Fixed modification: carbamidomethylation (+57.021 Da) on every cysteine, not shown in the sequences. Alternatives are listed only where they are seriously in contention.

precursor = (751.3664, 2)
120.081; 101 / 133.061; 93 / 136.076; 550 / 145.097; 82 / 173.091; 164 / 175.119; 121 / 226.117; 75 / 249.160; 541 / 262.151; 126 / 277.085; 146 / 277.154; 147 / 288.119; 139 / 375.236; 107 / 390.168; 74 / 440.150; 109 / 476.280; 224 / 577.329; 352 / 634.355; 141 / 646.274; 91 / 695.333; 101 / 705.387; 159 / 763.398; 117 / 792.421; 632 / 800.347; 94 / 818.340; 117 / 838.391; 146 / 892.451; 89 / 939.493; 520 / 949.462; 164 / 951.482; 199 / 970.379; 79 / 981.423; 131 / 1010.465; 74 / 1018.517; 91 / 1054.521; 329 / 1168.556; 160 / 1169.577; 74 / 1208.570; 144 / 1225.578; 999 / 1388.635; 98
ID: LYGNDFSQTTISR, 0.99
Monoisotopic mass: 1500.7209 Da
Backbone bonds with an ion: 12 of 12
Measured neutral mass: 1500.718 Da
Residues whose order the peaks leave open: none
What each peak is:
120.081; 101 Imm-F / 133.061; 93 none / 136.076; 550 Imm-Y / 145.097; 82 none / 173.091; 164 none / 175.119; 121 y1 / 226.117; 75 none / 249.160; 541 a2 / 262.151; 126 y2 / 277.085; 146 none / 277.154; 147 b2 / 288.119; 139 none / 375.236; 107 y3 / 390.168; 74 none / 440.150; 109 none / 476.280; 224 y4 / 577.329; 352 y5 / 634.355; 141 none / 646.274; 91 none / 695.333; 101 none / 705.387; 159 y6 / 763.398; 117 none / 792.421; 632 y7 / 800.347; 94 none / 818.340; 117 none / 838.391; 146 none / 892.451; 89 none / 939.493; 520 y8 / 949.462; 164 none / 951.482; 199 none / 970.379; 79 none / 981.423; 131 none / 1010.465; 74 none / 1018.517; 91 none / 1054.521; 329 y9 / 1168.556; 160 y10 / 1169.577; 74 none / 1208.570; 144 none / 1225.578; 999 y11 / 1388.635; 98 y12

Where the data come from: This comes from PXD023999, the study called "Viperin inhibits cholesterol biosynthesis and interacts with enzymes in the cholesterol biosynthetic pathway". Taxon: Homo sapiens. Sample conditions: strain: HEK293T; material: cells; genotype: 3x-FLAG empty vector; treatment: anti-FLAG pull-down; extract: anti-FLAG immunoprecipitation. The enzyme used for digestion was trypsin. The fragmentation method was HCD, and the measurements were made on Orbitrap Fusion.